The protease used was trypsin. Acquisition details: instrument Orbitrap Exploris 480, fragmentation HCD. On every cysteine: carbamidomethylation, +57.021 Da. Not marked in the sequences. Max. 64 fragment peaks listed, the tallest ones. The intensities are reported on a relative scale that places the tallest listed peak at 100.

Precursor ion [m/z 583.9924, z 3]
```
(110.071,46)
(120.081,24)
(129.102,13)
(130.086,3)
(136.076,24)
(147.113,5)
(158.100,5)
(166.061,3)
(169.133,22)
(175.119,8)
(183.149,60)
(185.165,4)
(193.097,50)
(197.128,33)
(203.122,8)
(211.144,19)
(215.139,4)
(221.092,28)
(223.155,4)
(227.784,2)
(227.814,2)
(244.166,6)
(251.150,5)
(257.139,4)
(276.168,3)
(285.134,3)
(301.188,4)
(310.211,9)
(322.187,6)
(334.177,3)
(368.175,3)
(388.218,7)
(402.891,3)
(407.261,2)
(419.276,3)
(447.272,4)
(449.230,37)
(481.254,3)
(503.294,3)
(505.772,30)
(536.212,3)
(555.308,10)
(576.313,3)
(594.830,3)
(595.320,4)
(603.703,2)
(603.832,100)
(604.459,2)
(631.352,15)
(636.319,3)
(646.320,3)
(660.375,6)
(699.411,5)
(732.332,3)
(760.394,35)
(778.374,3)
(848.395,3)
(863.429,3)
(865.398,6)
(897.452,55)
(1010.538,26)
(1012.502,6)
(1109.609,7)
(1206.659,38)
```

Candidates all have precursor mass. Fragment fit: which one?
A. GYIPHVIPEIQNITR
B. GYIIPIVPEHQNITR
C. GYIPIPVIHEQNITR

The answer is GYIPIPVIHEQNITR, option C. Counting the matched b and y ions gives 7 for A, 10 for B and 16 for C.

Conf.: 99%
Annotated peaks: 110.071 = H immonium, 136.076 = Y immonium, 169.133 = internal-PV-CO, 175.119 = y1, 183.149 = internal-IP-CO, 193.097 = a2, 197.128 = internal-PV, 211.144 = internal-IP, 215.139 = internal-IT, 221.092 = b2, 223.155 = internal-IH-CO, 251.150 = internal-IH, 276.168 = y2, 310.211 = internal-IPV, 334.177 = b3, 447.272 = internal-PVIH, 449.230 = y7²⁺, 503.294 = y4, 505.772 = y8²⁺, 555.308 = y9²⁺, 576.313 = internal-PVIHE, 594.830 = y10-H2O²⁺, 595.320 = y10-NH3²⁺, 603.832 = y10²⁺, 631.352 = y5, 660.375 = y11²⁺, 760.394 = y6, 897.452 = y7, 1010.538 = y8, 1109.609 = y9, 1206.659 = y10